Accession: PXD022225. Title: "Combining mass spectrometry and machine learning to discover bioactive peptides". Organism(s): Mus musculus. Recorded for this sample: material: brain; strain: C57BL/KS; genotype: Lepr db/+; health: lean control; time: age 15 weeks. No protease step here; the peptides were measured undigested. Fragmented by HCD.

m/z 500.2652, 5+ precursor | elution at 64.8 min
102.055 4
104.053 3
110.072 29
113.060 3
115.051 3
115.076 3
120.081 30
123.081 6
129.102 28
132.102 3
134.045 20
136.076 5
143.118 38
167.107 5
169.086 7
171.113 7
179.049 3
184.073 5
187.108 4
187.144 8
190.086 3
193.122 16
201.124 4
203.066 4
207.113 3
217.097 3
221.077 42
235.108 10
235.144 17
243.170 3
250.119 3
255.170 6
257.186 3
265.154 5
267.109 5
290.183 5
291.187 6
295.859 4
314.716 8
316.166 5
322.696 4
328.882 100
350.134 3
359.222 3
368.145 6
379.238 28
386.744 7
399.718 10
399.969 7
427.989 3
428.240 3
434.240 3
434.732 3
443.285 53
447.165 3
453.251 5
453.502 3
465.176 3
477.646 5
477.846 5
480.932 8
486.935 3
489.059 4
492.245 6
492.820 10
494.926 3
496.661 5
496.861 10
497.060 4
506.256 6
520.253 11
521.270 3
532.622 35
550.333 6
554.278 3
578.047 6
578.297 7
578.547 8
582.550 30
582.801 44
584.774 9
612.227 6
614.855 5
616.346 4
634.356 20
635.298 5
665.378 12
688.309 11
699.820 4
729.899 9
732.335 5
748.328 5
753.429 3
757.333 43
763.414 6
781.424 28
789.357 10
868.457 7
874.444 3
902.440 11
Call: GLMRDDTLHETEDVKEAIRRL (99%)
PTMs: none
Theoretical neutral mass: 2496.2755 Da
Precursor mass error: +5.7 ppm
Share of listed intensity explained: 47%
Bonds covered: 13 of 20
Source protein: Cytochrome b-c1 complex subunit 7 (Uqcrb, Q9D855)
Location: 31-51
Species: Mus musculus
Measured neutral mass: 2496.290 Da
Residues the ladder does not order: G1-L2, M3-D6, A17-R20
Assignments:
102.055,imm. E
104.053,imm. M
110.072,imm. H
132.102,y1
143.118,a2
171.113,b2
267.109,internal HE
295.859,y7^3
314.716,y5^2
328.882,y8^3
379.238,y6^2
443.285,y7^2
486.935,y12^3
492.820,y8^2
496.661,precursor-H2O^5
496.861,precursor-NH3^5
497.060,precursor-NH3^5 13C
520.253,b9^2
532.622,y13^3
550.333,y9^2
584.774,b10^2
614.855,y10^2
635.298,b11^2
665.378,y11^2
688.309,b6
699.820,b12^2
729.899,y12^2
748.328,b13-H2O^2
757.333,b13^2
789.357,b7
874.444,a8
902.440,b8